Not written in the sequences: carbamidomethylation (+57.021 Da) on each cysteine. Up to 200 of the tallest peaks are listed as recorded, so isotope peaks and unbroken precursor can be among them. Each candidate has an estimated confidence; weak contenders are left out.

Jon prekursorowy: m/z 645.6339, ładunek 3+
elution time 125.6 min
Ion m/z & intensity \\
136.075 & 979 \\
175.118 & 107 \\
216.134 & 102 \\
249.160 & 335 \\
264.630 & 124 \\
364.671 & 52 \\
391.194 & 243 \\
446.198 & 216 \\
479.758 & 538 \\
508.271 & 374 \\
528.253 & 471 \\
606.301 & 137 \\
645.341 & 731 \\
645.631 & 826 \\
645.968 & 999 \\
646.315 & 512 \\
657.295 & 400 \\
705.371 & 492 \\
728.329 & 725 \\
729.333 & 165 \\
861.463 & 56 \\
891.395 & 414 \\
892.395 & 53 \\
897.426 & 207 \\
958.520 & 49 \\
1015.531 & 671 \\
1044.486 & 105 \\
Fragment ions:
175.118: y1 +R
391.194: y3 +SE
528.253: y4 +H
264.630: y4^2
657.295: y5 +E
728.329: y6 +A
364.671: y6^2
891.395: y7 +Y
446.198: y7^2
897.426: b9
1044.486: b10 +F
645.631: prec^3
216.134: SK internal
136.075: immonium Y
645.968: prec^3 isotope
729.333: y6 isotope
892.395: y7 isotope
Leading candidate: (pyro)-QLSKAEAEGFYAEHSER (0.90)
Formula: C84H123N23O30; Monoisotopic mass: 1933.8806 Da; Intensity explained: 61%; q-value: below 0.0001; Protein: Nucleoside diphosphate kinase (ndk, Q88PK1); Position in protein: 41-57; Organism: Pseudomonas putida; Measured neutral mass: 1933.880 Da
Probable co-eluting peptide: IYGPGVVCTIGR/2 at m/z 646.35, with y5 606.301, y6 705.371, y8 861.463, y9 958.520, y10 1015.531

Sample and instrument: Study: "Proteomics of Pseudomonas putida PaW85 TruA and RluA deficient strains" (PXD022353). Sample organism: Pseudomonas putida KT2440. The sample was digested using trypsin. Which instrument? LTQ Orbitrap XL.